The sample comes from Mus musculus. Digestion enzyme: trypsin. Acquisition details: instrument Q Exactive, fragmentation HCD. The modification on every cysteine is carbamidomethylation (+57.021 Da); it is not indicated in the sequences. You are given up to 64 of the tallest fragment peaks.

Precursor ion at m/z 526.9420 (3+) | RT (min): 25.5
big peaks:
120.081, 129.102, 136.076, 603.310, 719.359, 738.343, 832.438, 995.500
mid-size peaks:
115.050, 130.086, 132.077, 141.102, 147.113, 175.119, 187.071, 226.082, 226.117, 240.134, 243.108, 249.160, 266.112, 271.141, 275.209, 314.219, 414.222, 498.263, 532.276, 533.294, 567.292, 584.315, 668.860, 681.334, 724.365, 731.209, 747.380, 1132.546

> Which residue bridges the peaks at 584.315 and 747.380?
A residue mass of 163.063, that of tyrosine (Y), matches the observed gap of 163.065.

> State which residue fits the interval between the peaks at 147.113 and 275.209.
The interval measures 128.096 and matches lysine (K), residue mass 128.095.

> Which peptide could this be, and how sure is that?
NQK[GG]VYIGEEEKK (confidence 0.99)

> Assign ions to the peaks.
719.359 [y6], 129.102 [y1-18], 136.076 [imm. Y], 832.438 [y7], 995.500 [y8], 533.294 [y4], 668.860 [y10^2], 147.113 [y1], 584.315 [b4], 275.209 [y2], 747.380 [b5], 226.082 [b2-17], 130.086 [y1-17], 567.292 [b4-17], 243.108 [b2], 498.263 [y8^2], 187.071 [GE internal]

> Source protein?
Phosphatidylinositol 5-phosphate 4-kinase type-2 gamma (Pip4k2c, Q91XU3), residues 249 to 260.

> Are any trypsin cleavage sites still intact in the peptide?
Missed sites: 1, after K11.

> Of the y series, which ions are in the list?
y1, y2, y4, y6, y7, y8 and y10.